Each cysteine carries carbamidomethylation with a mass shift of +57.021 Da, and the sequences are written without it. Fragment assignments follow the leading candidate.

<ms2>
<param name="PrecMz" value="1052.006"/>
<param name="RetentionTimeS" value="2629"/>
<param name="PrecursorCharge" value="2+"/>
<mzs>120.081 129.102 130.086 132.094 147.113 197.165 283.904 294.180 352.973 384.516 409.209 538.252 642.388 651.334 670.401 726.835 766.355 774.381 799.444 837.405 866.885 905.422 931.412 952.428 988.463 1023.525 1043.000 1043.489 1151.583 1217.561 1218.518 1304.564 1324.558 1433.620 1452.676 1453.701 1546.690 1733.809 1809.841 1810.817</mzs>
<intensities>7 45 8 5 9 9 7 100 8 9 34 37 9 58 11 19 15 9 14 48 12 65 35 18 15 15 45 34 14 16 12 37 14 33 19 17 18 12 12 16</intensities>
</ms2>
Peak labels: 147.113 (y1) | 294.180 (y2) | 409.209 (y3) | 538.252 (y4) | 651.334 (y5) | 766.355 (y6) | 837.405 (y7) | 952.428 (y8) | 1217.561 (y10) | 1304.564 (y11) | 1433.620 (y12) | 1546.690 (y13) | 866.885 (y14 2+) | 931.412 (y15 2+) | 670.401 (b5) | 799.444 (b6) | 1023.525 (b8) | 1151.583 (b9) | 1452.676 (b12) | 726.835 (b12 2+) | 1809.841 (b15) | 905.422 (b15 2+) | 129.102 (y1-H2O) | 130.086 (y1-NH3) | 774.381 (b13-H2O 2+) | 1043.000 (parent-H2O 2+) | 1043.489 (parent-NH3 2+) | 120.081 (F immonium)
Rank 1: KIEWLESHQDADIEDFK
Certainty: 99%
Competing matches: none close
Mods: none
Monoisotopic mass: 2101.9956 Da
Explained intensity: 86%
Bonds covered: 15 of 16
Order not shown by the fragments: K1-I2

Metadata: The sample is from Homo sapiens. Acquired with HCD fragmentation.